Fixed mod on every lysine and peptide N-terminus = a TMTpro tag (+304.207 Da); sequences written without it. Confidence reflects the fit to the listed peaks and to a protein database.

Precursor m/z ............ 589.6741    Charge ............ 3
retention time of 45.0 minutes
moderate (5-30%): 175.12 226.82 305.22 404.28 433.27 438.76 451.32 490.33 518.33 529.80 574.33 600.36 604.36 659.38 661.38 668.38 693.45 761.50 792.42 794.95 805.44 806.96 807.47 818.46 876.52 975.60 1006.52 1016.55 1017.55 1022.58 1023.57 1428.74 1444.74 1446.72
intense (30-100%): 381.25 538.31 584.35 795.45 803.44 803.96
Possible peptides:
  QEVMVN[+0.9840]GKPR (99%)
PTMs: deamidation on N6
Monoisotopic mass: 1766.0006 Da
Order taken from the database: E2-V3, G7-P9
Explained peaks: 381.25 (y(4)^2), 1006.52 (b(6)), 761.50 (y(4)), 438.76 (y(5)^2), 876.52 (y(5)), 661.38 (b(3)), 792.42 (b(4)), 175.12 (y(1)), 433.27 (b(1)), 305.22 (whole tag), 975.60 (y(6))

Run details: Protease: trypsin. Source instrument: Orbitrap Fusion Lumos.